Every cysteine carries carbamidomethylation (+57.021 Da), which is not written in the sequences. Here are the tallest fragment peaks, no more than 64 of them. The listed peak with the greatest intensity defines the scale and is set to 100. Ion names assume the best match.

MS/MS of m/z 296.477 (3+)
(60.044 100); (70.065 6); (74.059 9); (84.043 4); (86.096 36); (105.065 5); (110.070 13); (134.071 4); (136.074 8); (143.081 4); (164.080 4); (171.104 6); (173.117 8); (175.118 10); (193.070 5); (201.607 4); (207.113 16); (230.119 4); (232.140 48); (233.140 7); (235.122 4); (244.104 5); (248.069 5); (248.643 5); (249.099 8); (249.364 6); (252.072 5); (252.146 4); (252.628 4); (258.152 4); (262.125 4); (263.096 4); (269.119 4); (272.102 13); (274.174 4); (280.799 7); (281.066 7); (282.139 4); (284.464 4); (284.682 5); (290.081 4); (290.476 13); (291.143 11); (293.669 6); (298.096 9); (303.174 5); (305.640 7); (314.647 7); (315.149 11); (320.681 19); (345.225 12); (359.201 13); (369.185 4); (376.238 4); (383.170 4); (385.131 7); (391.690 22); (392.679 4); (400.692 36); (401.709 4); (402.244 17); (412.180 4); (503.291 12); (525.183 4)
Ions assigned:
ion	m/z
y(1)	175.12
y(2)	232.14
y(3)	345.23
y(3)^2	173.12
y(4)	402.24
y(5)	503.29
y(5)^2	252.15
y(6)^2	320.68
y(7)^2	400.69
b(2)	248.07
b(3)	385.13
b(3)^2	193.07
b(5)^2	272.10
y(7)-H2O^2	391.69
b(5)-H2O	525.18
b(5)-H2O^2	263.10
a(1)	60.04
prec-H2O^3	290.48
CH internal	298.10
Imm-T	74.06
Imm-L/I	86.10
Imm-H	110.07
Candidates:
  SCHTGLGR 0.98
Elemental formula: C34H58N14O12S
Share of listed intensity explained: 63%
Backbone bonds with an ion: 7 of 7
Measured neutral mass: 886.409 Da
Residues the ladder does not order: none

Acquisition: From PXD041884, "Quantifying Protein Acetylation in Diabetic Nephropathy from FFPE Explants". Biological source: Homo sapiens. Experimental condition: material: kidney explant tissue (formalin-fixed paraffin-embedded); clinical group: diabetic kidney disease. The proteins were cleaved with trypsin. Tandem mass spectra were obtained on 6550 iFunnel Q-TOF LC/MS by means of CID fragmentation.